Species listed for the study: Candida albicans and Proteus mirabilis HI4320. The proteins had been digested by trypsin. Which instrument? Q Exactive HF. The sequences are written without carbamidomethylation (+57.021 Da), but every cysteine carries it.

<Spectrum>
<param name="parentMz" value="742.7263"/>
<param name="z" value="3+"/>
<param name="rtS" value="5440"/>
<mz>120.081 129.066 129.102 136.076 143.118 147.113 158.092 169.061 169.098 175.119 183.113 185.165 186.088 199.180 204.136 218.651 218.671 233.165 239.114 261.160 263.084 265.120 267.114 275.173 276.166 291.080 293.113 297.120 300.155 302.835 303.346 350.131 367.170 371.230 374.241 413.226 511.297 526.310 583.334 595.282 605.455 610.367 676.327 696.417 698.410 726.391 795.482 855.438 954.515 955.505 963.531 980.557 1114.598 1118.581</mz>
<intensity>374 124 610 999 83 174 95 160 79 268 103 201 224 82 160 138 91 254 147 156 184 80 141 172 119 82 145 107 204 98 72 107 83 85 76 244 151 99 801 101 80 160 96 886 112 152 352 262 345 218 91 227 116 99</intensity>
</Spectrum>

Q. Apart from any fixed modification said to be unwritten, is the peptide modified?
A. None to report.

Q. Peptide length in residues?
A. The peptide is 20 residues long.

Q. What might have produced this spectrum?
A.
1. LFVTHGAEVYEGQVIGIHTR | 0.99

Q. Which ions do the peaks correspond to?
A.
120.081	immonium F
129.066	internal GA
136.076	immonium Y
158.092	y1-NH3
175.119	y1
186.088	internal GQ
233.165	a2
239.114	internal TH
261.160	b2
265.120	internal YE-CO
276.166	y2
293.113	internal YE
300.155	internal AEV
367.170	internal THGA
413.226	y3
526.310	y4
583.334	y5
696.417	y6
726.391	b7
795.482	y7
855.438	b8
954.515	b9
963.531	y9-NH3
980.557	y9

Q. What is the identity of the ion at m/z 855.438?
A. Peak at m/z 855.438, assigned b8: the first 8 residues (LFVTHGAE), charge 1+.

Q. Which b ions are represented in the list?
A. b2, b7, b8 and b9.